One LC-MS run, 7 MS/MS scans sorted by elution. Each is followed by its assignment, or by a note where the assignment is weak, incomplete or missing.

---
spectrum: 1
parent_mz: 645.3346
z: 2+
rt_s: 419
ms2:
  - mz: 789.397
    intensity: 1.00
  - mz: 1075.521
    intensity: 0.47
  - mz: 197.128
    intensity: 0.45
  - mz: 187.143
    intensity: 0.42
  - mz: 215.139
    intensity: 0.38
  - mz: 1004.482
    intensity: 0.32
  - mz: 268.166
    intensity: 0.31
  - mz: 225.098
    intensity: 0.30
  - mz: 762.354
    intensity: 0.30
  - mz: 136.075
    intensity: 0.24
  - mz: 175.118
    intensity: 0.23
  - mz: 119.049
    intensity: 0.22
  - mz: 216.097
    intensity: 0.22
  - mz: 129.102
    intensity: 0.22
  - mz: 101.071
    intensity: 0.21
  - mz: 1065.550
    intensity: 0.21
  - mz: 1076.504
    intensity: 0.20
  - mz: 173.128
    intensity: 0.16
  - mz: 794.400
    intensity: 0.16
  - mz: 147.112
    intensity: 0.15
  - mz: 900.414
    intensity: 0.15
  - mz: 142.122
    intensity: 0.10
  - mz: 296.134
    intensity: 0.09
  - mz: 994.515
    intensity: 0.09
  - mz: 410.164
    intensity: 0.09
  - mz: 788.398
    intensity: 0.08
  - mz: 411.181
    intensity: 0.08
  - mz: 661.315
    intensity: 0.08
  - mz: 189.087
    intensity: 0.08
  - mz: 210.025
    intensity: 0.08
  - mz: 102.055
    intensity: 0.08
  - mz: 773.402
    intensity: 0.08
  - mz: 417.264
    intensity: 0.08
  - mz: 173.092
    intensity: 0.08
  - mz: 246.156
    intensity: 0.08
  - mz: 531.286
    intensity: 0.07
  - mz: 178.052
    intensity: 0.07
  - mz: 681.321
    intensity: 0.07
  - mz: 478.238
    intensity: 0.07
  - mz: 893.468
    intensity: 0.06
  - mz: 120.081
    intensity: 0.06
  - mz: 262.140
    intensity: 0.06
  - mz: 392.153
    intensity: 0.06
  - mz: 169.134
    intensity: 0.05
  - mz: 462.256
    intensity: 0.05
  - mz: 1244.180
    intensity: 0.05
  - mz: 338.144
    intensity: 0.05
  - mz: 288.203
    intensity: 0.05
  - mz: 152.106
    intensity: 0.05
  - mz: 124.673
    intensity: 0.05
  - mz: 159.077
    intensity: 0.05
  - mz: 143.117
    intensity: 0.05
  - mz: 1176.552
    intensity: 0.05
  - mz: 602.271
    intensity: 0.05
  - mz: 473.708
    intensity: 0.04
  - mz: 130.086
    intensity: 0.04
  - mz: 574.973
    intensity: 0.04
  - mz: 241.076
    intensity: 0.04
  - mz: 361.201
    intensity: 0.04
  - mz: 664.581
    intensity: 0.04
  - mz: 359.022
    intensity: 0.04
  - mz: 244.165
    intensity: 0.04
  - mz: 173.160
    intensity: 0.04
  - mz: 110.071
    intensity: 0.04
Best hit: LTASQPTQ[Deamidated]TVDK
Confidence: probable
Also possible: none
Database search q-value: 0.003
Order not fixed by the main ion series: S4-Q5, P6-Q8, T9-V10
Matched peaks: 101.071: immonium Q | 129.102: y1-H2O | 130.086: y1-NH3 | 147.112: y1 | 159.077: internal AS | 173.092: internal TA | 187.143: a2 | 197.128: b2-H2O | 215.139: b2 | 216.097: internal SQ | 262.140: y2 | 268.166: b3-H2O | 462.256: y4 | 789.397: y7 | 900.414: y8-NH3 | 1004.482: y9 | 1075.521: y10 | 1176.552: y11

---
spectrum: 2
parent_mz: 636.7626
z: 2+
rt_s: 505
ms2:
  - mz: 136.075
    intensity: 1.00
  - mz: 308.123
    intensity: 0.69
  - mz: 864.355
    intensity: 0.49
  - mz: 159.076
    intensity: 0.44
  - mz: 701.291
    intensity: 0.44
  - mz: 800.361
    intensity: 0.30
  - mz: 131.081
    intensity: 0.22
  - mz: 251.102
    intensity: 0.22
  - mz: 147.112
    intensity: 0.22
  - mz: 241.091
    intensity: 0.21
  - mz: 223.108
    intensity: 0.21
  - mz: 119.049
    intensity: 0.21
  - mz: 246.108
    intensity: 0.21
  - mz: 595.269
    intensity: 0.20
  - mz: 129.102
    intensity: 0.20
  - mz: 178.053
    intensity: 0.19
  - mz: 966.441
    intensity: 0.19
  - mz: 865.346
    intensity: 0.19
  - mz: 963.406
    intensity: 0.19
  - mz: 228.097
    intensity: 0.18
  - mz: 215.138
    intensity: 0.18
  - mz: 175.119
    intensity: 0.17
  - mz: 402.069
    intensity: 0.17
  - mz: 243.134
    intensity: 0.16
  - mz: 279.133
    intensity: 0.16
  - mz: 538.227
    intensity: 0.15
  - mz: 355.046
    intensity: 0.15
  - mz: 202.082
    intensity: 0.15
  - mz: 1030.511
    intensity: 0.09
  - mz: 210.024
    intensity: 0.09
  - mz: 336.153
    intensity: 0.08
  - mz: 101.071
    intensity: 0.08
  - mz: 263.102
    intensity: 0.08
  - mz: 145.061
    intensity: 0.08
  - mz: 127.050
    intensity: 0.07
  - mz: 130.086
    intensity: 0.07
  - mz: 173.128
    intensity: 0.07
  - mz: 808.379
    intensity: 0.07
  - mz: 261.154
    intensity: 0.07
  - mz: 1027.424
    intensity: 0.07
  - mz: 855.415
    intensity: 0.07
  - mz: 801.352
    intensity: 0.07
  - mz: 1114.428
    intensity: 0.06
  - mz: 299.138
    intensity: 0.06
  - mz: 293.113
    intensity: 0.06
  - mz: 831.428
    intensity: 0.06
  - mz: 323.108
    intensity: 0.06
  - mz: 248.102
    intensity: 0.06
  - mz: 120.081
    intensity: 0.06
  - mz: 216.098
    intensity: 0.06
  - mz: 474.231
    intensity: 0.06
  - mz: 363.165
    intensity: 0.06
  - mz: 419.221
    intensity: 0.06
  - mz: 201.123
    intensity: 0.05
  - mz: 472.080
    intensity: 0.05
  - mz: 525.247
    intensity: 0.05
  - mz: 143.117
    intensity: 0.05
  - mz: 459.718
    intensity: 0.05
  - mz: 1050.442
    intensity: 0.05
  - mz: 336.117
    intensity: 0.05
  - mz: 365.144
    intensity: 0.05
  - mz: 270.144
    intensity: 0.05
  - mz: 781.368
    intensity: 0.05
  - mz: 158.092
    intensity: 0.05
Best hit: TGSYYYM[Oxidation]S[Formyl]TR
Confidence: likely
Also possible: TGSYYYM[Oxidation]ST[Formyl]R (unlikely)
The doubt is over which residue is modified.
Matched peaks (first sequence): 131.081: a2 | 136.075: immonium Y | 158.092: y1-NH3 | 159.076: b2 | 175.119: y1 | 228.097: b3-H2O | 246.108: b3 | 308.123: internal GSY | 474.231: y4-CH4SO | 538.227: y4 | 701.291: y5 | 800.361: y6-CH4SO | 864.355: y6 | 1027.424: y7

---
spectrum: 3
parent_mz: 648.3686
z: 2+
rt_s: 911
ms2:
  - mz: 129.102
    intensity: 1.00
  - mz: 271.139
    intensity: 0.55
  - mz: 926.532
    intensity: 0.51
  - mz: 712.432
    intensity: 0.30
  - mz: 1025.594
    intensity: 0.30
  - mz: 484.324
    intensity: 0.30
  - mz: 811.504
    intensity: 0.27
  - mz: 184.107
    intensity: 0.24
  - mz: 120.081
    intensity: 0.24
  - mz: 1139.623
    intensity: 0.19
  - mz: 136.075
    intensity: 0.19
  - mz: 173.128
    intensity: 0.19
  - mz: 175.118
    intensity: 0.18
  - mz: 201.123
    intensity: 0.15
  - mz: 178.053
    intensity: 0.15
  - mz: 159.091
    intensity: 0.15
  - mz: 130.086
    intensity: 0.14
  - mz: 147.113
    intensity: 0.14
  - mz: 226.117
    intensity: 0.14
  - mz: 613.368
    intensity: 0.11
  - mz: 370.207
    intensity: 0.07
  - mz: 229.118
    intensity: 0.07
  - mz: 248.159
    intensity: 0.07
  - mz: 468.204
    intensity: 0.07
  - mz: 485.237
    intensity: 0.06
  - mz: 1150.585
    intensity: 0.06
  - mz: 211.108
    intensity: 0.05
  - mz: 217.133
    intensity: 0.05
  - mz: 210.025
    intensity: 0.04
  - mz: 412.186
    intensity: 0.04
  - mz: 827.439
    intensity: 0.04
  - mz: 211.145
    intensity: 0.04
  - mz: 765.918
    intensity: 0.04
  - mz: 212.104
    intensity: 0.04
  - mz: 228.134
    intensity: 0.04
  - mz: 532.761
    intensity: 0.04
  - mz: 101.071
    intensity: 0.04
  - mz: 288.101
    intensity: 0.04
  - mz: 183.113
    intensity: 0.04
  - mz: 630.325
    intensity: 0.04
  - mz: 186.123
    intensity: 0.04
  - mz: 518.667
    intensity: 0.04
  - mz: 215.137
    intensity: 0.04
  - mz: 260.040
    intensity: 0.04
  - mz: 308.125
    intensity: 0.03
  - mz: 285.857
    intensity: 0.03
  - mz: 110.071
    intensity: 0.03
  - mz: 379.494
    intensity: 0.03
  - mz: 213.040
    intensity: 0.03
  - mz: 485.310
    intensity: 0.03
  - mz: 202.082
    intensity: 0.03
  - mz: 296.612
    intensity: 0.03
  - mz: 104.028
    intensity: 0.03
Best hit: [Carbamidomethyl]-VNVDVVEPLVR
Confidence: likely
Also possible: none
Matched peaks: 129.102: a1 | 175.118: y1 | 201.123: internal VE-CO | 211.108: internal VE-H2O | 211.145: internal PL | 229.118: internal VE | 271.139: b2 | 370.207: b3 | 468.204: b4-NH3 | 484.324: y4 | 485.237: b4 | 613.368: y5 | 712.432: y6 | 811.504: y7 | 926.532: y8 | 1025.594: y9

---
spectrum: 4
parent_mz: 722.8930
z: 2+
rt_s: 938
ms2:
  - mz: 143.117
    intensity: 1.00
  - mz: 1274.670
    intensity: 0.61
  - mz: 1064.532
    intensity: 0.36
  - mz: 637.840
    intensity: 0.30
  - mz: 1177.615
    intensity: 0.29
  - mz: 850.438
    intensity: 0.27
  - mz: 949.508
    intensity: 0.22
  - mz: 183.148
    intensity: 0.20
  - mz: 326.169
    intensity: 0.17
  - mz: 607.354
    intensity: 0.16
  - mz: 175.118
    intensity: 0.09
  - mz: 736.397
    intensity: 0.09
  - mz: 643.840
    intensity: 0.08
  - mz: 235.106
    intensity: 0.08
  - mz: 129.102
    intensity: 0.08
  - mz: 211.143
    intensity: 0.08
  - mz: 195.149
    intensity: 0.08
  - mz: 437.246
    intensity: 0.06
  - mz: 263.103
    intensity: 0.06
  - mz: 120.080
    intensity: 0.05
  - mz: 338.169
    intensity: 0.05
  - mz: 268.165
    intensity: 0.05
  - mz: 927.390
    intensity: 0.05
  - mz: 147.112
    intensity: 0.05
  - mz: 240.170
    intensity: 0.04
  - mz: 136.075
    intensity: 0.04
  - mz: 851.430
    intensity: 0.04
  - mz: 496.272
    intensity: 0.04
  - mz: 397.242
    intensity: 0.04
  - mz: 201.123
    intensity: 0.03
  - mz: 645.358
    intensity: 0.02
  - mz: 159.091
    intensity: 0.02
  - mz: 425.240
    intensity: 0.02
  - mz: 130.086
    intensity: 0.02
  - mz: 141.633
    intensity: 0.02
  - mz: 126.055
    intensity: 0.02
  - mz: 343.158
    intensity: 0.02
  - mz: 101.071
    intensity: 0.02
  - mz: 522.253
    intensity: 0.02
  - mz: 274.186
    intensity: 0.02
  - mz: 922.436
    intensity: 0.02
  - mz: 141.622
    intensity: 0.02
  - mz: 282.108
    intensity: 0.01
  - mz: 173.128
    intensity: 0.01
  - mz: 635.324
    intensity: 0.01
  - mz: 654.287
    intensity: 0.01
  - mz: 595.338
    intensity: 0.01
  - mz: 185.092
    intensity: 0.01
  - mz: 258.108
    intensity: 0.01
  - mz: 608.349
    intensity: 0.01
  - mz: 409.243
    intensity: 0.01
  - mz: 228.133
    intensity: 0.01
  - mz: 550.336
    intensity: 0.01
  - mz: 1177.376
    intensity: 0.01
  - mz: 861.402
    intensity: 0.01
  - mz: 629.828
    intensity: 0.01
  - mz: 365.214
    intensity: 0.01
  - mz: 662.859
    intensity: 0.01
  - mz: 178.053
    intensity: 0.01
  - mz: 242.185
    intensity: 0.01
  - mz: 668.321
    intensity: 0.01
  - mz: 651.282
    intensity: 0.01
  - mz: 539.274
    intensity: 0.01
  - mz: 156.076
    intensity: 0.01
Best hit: [Carbamidomethyl]-IPLDVNEGIYVR
Confidence: probable
Also possible: none
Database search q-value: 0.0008
Order not fixed by the main ion series: none
Matched peaks: 136.075: immonium Y | 143.117: a1 | 175.118: y1 | 183.148: internal PL-CO | 211.143: internal PL | 240.170: a2 | 268.165: b2 | 274.186: y2 | 326.169: internal PLD | 343.158: internal VNE | 425.240: internal PLDV | 437.246: y3 | 496.272: b4 | 550.336: y4 | 595.338: b5 | 607.354: y5 | 637.840: y11++ | 668.321: internal PLDVNE | 736.397: y6 | 850.438: y7 | 949.508: y8 | 1064.532: y9 | 1177.615: y10 | 1274.670: y11

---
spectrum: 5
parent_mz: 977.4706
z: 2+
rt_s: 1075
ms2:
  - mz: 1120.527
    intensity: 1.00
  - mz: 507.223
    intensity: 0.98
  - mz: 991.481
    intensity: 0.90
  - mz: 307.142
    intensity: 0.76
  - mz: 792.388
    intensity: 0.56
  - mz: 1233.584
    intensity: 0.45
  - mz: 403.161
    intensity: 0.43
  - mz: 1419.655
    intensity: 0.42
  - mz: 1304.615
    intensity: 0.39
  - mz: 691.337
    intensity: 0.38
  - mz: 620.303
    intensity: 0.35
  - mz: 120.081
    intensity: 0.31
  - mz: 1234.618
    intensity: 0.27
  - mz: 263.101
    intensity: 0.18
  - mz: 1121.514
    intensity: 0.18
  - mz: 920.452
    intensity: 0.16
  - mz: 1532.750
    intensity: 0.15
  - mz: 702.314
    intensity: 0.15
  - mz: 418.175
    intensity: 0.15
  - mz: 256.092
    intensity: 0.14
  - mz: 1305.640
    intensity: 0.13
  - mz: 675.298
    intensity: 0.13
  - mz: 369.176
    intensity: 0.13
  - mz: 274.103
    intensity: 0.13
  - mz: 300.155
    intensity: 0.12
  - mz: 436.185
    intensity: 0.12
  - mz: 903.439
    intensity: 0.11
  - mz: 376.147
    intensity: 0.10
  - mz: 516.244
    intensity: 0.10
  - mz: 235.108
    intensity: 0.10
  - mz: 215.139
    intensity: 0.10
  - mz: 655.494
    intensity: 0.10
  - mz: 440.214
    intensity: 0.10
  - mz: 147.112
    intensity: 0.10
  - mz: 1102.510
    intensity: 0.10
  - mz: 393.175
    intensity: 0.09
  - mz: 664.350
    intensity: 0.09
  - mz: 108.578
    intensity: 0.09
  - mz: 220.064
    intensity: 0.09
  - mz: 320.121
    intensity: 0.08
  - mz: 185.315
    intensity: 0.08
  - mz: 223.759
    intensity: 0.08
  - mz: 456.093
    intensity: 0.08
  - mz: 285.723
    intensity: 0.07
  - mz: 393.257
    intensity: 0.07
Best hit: FDGTLDALEAQTAIAEC[Carbamidomethyl]K via the M+1 peak
Confidence: confident
Also possible: none
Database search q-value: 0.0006
Order not fixed by the main ion series: D6-L8
Matched peaks: 120.081: immonium F | 147.112: y1 | 215.139: internal TL | 235.108: a2 | 256.092: internal DGT-H2O | 263.101: b2 | 274.103: internal DGT | 300.155: internal LDA | 307.142: y2 | 320.121: b3 | 403.161: b4-H2O | 418.175: y3-H2O | 436.185: y3 | 507.223: y4 | 516.244: b5-H2O | 620.303: y5 | 691.337: y6 | 702.314: b7-H2O | 792.388: y7 | 903.439: y17++ | 920.452: y8 | 991.481: y9 | 1102.510: y10-H2O | 1120.527: y10 | 1419.655: y13 | 1532.750: y14

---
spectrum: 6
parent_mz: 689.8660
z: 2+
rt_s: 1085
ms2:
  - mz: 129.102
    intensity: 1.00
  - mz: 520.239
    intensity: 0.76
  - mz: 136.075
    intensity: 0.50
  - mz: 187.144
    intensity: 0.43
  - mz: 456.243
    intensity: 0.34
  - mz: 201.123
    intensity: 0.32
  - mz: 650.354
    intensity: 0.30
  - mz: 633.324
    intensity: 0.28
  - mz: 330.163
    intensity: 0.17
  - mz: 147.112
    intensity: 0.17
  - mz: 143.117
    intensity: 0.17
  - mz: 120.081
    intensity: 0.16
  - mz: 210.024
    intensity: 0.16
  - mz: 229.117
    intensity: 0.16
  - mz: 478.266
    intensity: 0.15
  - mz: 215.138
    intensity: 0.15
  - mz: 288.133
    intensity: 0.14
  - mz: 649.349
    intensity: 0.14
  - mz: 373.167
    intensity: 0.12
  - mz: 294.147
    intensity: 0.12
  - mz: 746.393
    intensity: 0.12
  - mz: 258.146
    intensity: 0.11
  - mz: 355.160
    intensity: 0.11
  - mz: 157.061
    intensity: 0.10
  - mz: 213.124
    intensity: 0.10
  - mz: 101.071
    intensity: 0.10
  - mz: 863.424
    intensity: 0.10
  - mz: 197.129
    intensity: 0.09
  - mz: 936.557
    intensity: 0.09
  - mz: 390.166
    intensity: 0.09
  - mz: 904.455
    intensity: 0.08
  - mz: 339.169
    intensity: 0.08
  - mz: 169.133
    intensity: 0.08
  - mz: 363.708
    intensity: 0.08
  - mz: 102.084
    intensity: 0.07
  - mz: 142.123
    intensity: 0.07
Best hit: [Carbamidomethyl]-VTDFLLLPEM[Oxidation]K
Confidence: possible
Also possible: VTD[Carbamidomethyl]FLLLPEM[Oxidation]K (unlikely)
The doubt is over which residue is modified.
Matched peaks (first sequence): 120.081: immonium F | 129.102: a1 | 147.112: y1 | 258.146: b2 | 294.147: y2 | 355.160: b3-H2O | 373.167: b3 | 456.243: y4-CH4SO | 520.239: b4 | 633.324: b5

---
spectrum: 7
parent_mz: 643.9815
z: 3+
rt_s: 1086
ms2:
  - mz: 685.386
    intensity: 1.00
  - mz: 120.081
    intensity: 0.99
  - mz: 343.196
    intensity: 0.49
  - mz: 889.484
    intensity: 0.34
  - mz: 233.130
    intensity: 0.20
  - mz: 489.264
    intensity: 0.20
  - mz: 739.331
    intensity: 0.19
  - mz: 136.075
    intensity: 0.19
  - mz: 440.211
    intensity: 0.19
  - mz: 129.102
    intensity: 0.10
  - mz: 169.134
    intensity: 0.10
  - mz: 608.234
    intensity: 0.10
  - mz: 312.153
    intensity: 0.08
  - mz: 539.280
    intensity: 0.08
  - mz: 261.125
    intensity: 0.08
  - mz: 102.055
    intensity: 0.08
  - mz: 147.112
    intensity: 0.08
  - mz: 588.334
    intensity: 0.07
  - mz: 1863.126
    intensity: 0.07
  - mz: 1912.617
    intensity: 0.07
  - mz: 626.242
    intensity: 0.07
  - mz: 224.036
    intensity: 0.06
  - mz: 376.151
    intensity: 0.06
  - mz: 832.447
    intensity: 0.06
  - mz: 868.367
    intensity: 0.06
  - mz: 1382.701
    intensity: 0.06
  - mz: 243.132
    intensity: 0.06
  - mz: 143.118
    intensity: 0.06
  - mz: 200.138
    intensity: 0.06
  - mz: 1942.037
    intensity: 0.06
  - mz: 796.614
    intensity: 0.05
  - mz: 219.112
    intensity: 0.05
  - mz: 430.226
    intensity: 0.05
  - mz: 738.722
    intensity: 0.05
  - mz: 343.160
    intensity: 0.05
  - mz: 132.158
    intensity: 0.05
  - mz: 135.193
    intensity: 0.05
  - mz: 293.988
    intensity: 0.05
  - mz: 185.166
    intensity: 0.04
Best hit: M[Oxidation]IDSYLEATGFPVDQVK via the M+1 peak
Confidence: confident
Also possible: none
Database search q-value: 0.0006
Order not fixed by the main ion series: M1-I2, S4-Y5, A8-T9, D14-V16
Matched peaks: 102.055: immonium E | 120.081: immonium F | 129.102: y1-H2O | 136.075: immonium Y | 147.112: y1 | 233.130: a2 | 243.132: internal LE | 261.125: b2 | 312.153: b3-CH4SO | 343.160: internal VDQ | 343.196: y6++ | 376.151: b3 | 440.211: internal PVDQ | 489.264: y4 | 539.280: internal PVDQV | 588.334: y5 | 608.234: b5-H2O | 626.242: b5 | 685.386: y6 | 739.331: b6 | 832.447: y7 | 868.367: b7 | 889.484: y8

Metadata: Species in the dataset: Dictyostelium discoideum and Salmonella enterica subsp. enterica serovar Typhimurium str. 14028S. The study asks how the Salmonella Typhimurium effectors SopB and SifA remodel the Salmonella-containing vacuole in the amoeba Dictyostelium discoideum. Fractions enriched in the vacuoles were isolated from amoebae infected with wild-type, sopB or sifA bacteria and analysed by gel-fractionated shotgun proteomics. Experimental condition: fraction: gel slice 1. The peptides come from proteins digested with trypsin. The measurements used Q Exactive as the mass spectrometer and HCD for fragmentation.